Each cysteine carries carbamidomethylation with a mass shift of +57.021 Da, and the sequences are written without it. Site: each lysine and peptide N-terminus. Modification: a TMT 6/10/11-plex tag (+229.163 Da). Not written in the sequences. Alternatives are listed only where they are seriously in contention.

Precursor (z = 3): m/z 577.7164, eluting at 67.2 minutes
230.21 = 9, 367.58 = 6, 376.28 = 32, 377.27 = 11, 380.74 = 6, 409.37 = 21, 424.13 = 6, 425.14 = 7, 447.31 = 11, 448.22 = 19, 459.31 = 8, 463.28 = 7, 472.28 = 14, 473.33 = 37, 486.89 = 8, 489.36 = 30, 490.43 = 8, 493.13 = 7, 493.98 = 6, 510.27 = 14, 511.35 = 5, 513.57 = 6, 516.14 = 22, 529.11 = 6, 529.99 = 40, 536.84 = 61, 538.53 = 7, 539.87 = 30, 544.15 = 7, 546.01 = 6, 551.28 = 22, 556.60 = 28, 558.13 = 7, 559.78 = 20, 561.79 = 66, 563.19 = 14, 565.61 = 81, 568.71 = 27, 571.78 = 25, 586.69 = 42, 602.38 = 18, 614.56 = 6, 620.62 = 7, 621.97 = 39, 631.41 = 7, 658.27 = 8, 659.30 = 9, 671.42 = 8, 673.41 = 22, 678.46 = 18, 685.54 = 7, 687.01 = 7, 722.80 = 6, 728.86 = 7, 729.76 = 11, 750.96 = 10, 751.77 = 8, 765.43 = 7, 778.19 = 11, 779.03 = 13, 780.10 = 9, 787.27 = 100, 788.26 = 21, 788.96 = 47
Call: TKEQLAILK 0.99
Formula: C71[13C]12H146N15[15N]3O20 | Monoisotopic mass: 1730.1274 Da | Precursor error: -0.0 ppm | Bond coverage: 6 of 8 | From protein: Homeobox and leucine zipper protein Homez (HOMEZ, Q8IX15) | Protein positions: 364-372 | Neutral mass: 1730.127 Da | Residues whose order the peaks leave open: T1-E3
Matched peaks:
376.28: y_1
489.36: y_2
602.38: y_3
673.41: y_4
409.37: b_3^2
473.33: b_4^2
529.99: b_5^2
565.61: b_6^2
621.97: b_7^2
678.46: b_8^2
472.28: y_2-NH3
671.42: b_2-NH3
571.78: parent-H2O^3
377.27: y_1+i
490.43: y_2+i

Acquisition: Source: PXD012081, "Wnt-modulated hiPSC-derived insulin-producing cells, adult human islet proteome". The sample analysed here came from Homo sapiens. The sample: run type: fraction series; material: hiPSC-derived pancreatic endocrine cells and adult pancreatic islets (mixed in TMT pool); extract: basic pH reversed-phase peptide fraction. The peptides result from digestion with trypsin. Recorded with CID fragmentation (instrument: Orbitrap Fusion). Fragment masses are of low resolution, good to about 0.5 m/z.